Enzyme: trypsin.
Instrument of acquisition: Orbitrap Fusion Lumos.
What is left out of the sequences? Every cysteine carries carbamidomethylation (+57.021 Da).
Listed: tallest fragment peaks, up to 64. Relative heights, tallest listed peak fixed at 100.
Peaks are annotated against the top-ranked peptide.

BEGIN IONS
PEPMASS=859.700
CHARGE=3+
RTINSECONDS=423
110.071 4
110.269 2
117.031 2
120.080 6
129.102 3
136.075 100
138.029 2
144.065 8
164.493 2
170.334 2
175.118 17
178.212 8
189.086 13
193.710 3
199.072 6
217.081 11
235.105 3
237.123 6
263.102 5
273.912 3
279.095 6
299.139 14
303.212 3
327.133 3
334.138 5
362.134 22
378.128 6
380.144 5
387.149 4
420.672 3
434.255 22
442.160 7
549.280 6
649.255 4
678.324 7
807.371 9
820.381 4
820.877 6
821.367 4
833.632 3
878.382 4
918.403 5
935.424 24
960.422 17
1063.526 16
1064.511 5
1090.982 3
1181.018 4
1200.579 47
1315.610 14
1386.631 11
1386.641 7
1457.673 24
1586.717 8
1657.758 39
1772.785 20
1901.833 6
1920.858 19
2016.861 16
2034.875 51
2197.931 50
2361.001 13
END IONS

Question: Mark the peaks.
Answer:
110.07	imm. H
120.08	imm. F
136.08	imm. Y
175.12	y1
189.09	a2
199.07	b2-H2O
217.08	b2
235.11	int(DF-CO)
263.10	int(DF)
279.10	int(YD)
299.14	int(YY-CO)
303.21	y2
327.13	int(YY)
334.14	int(FDA)
362.13	b3-H2O
378.13	int(DFD)
380.14	b3
387.15	int(QEE)
434.26	y3
442.16	int(YYD)
549.28	y4
678.32	y5
807.37	y6
820.38	y14-H2O(2+)
820.88	y14-NH3(2+)
878.38	y15-NH3(2+)
918.40	y7-NH3
935.42	y7
960.42	y16(2+)
1063.53	y8
1181.02	y19(2+)
1200.58	y9
1315.61	y10
1386.64	y11
1457.67	y12
1586.72	y13
1657.76	y14
1772.79	y15
1901.83	y16-H2O
2016.86	y17-H2O
2034.88	y17
2197.93	y18
2361.00	y19

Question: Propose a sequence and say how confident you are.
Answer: DTYYDFDAEAADHKQEEDMKR - near certain, 99%

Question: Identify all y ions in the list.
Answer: y1, y2, y3, y4, y5, y6, y7, y8, y9, y10, y11, y12, y13, y14, y15, y16, y17, y18 and y19.